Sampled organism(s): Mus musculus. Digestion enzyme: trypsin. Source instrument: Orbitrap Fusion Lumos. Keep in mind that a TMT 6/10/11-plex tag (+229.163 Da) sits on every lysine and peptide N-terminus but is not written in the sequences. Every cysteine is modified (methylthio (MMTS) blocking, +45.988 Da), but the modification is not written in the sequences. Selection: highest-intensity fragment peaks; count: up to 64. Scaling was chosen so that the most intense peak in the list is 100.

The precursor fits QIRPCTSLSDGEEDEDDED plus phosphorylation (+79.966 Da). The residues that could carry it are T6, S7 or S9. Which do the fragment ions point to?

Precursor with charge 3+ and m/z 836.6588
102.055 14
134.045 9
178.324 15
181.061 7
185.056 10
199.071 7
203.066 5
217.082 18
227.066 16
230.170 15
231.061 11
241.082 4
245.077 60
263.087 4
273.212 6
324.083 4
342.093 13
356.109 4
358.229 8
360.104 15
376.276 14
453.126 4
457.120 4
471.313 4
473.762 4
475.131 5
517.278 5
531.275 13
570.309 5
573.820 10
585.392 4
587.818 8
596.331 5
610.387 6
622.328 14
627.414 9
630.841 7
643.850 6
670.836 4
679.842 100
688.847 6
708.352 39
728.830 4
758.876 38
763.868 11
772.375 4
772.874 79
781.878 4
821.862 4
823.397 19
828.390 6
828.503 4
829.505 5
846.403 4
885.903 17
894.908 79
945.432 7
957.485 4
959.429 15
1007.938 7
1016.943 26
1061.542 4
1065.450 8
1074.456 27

The evidence from b7++ at 531.275, b8++ at 587.818 and b7 at 1061.542 fits S9 and not S7. When tested against b7++ at 531.275, b8++ at 587.818 and b7 at 1061.542, the placement at S9 holds and the placement at T6 does not. The site is S9: QIRPCTSLS[+79.9663]DGEEDEDDED.

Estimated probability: 99%
Peak identities:
134.045,y1
263.087,y2
358.229,b1
471.313,b2
627.414,b3
1061.542,b7
531.275,b7++
587.818,b8++
728.830,b10++
821.862,b12++
245.077,y2-H2O
360.104,y3-H2O
475.131,y4-H2O
610.387,b3-NH3
957.485,b6-NH3
622.328,b9-H3PO4++
679.842,b10-H3PO4++
708.352,b11-H3PO4++
772.874,b12-H3PO4++
894.908,b14-H3PO4++
959.429,b15-H3PO4++
1016.943,b16-H3PO4++
1074.456,b17-H3PO4++
203.066,internal DD-CO
231.061,internal DD
102.055,imm E
230.170,intact tag